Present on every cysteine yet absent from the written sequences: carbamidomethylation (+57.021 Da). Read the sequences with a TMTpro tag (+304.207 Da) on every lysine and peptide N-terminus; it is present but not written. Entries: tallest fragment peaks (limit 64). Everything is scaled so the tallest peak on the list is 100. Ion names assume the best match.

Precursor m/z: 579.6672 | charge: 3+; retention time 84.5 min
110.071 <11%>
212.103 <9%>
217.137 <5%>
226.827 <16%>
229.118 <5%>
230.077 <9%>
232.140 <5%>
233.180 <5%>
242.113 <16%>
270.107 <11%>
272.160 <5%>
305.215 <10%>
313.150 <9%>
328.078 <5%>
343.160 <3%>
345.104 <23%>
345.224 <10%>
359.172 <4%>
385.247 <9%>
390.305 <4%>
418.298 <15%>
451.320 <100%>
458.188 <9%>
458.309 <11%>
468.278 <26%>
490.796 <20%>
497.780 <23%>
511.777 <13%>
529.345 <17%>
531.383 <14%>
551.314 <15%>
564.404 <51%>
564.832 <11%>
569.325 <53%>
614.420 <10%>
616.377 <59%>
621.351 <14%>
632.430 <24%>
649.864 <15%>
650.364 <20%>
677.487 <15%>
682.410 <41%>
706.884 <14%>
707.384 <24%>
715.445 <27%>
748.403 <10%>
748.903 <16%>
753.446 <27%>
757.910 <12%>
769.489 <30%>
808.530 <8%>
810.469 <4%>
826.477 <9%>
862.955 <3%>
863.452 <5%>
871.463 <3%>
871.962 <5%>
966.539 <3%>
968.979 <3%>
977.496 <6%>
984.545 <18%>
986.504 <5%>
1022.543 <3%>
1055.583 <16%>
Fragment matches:
232.140	y2 +GR
345.224	y3 +L
458.309	y4 +L
529.345	y5 +A
616.377	y6 +S
715.445	y7 +V
826.477	y8 +E[Dehydrated]
984.545	y10 +GT
1055.583	y11 +A
468.278	b1 +Y
569.325	b2 +T
682.410	b3 +L
753.446	b4 +A
810.469	b5 +G
1022.543	b7 +TE[Dehydrated]
966.539	y10-18
551.314	b2-18
270.107	int GTE[Dehydrated]
272.160	int SAL
385.247	int SALL
305.215	whole tag
Proposed peptide: YTLAGTE[Dehydrated]VSALLGR
Confidence in the match: 50%
Runners-up: YTLAGT[Dehydrated]EVSALLGR - 40%
These differ only in where the modification sits.

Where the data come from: The digesting enzyme was trypsin. Instrument for these spectra: Orbitrap Fusion Lumos.